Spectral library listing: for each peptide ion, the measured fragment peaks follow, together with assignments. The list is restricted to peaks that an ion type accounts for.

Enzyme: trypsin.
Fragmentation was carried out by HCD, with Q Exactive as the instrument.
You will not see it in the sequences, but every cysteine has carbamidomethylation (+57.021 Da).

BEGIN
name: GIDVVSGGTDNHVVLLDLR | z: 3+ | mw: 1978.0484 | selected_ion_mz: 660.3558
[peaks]
143.118 62 = a2
171.113 48 = b2
175.119 18 = y1
187.107 28 = int VS
286.139 79 = b3
288.203 100 = y2
357.213 19 = a4
385.208 24 = b4
386.206 12 = y3-NH3
629.401 18 = y5
676.373 12 = y12^2
704.880 32 = y13^2
728.465 27 = y6
739.887 14 = y14-NH3^2
748.396 79 = y14^2
797.930 58 = y15^2
827.538 14 = y7
904.975 19 = y17^2
END
Match confidence: very high